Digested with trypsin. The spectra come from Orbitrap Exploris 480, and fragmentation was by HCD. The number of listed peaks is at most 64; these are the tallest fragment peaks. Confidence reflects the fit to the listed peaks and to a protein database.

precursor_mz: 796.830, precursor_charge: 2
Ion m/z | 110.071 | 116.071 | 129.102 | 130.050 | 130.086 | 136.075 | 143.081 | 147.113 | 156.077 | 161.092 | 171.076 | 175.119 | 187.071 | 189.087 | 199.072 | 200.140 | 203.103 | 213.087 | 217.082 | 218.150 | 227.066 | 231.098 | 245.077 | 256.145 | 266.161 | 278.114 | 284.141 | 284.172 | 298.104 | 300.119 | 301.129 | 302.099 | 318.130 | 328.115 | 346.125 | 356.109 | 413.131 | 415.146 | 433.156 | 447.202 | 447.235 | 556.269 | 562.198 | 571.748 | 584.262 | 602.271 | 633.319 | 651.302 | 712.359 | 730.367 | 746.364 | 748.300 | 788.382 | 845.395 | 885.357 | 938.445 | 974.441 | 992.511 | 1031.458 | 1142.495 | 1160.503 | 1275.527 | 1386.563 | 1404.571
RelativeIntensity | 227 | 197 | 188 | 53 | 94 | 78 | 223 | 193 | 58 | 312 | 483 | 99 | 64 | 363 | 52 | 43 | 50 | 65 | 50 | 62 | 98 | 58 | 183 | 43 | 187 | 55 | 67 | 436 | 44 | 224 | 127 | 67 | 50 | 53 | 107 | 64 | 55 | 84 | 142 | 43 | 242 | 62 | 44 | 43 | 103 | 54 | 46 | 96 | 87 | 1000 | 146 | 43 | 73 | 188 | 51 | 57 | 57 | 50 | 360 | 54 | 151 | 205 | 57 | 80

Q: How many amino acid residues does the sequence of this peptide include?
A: 13 residues in total.

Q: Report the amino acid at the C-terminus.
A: Lysine (K)

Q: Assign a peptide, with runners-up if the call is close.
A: STEDEGEDPWYHK
Confidence: 0.99

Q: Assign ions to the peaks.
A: {"110.07": "immonium H", "129.10": "y1-H2O", "130.09": "y1-NH3", "136.08": "immonium Y", "147.11": "y1", "161.09": "a2", "171.08": "b2-H2O", "187.07": "internal-EG", "189.09": "b2", "203.10": "internal-TE-CO", "213.09": "internal-DP", "217.08": "internal-ED-CO", "227.07": "internal-ED-H2O", "231.10": "internal-TE", "245.08": "internal-ED", "256.15": "internal-PW-CO", "266.16": "y2-H2O", "284.14": "internal-PW", "284.17": "y2", "300.12": "b3-H2O", "301.13": "internal-YH", "302.10": "internal-DEG", "318.13": "b3", "328.12": "internal-TED-H2O", "346.13": "internal-TED", "415.15": "b4-H2O", "433.16": "b4", "447.20": "internal-PWY", "447.24": "y3", "562.20": "b5", "571.75": "y9-H2O(2+)", "584.26": "internal-PWYH", "633.32": "y4", "730.37": "y5", "845.40": "y6", "974.44": "y7", "1031.46": "y8", "1142.50": "y9-H2O", "1160.50": "y9", "1275.53": "y10", "1386.56": "y11-H2O", "1404.57": "y11"}

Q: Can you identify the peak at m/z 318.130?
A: m/z 318.130: b3, the first 3 residues (STE), charge 1+.

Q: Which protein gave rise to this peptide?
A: Retinoschisin (RS1, F1MPS1), residues 24 to 36.

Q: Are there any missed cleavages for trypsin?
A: Missed sites: 0.